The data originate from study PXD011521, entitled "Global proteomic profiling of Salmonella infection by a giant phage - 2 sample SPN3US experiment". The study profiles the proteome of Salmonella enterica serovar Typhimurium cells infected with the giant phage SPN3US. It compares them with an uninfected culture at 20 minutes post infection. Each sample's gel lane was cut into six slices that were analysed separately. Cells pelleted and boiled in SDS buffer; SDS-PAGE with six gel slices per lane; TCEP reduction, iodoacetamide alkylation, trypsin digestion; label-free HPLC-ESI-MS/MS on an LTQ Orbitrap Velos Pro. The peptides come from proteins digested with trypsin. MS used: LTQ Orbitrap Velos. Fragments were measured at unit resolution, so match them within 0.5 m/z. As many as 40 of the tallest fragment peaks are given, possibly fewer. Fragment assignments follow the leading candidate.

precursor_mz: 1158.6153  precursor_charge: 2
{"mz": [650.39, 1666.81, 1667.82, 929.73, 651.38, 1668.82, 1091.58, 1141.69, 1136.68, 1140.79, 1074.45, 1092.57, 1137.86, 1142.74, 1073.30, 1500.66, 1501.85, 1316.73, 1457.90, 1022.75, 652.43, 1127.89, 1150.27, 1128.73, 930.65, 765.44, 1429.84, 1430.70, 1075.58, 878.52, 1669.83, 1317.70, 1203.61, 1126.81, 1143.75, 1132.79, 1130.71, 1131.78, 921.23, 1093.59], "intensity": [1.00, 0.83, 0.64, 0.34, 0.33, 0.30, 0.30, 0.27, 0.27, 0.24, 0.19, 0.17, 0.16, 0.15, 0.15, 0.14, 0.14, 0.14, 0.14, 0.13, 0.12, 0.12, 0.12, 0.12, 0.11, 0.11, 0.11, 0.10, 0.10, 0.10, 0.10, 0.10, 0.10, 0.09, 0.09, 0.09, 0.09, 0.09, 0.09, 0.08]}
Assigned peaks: {"650.39": "y5", "765.44": "y6", "878.52": "y7", "1091.58": "y9", "929.73": "y16^2+", "1022.75": "y18^2+", "1073.30": "y19^2+", "1666.81": "b16", "1203.61": "y10-NH3", "1316.73": "y11-NH3", "1429.84": "y12-NH3", "651.38": "y5 isotope", "1092.57": "y9 isotope", "1317.70": "y11-NH3 isotope", "1430.70": "y12-NH3 isotope", "1667.82": "b16 isotope"}
Sequence: GNTGENLLALLEGRLDNVVYR 90%
Modified residues: none; Precursor neutral mass: 2315.216 Da; Residues the ladder does not order: G1-N2, G4-E5, N6-E12, G13-R14, N17-R21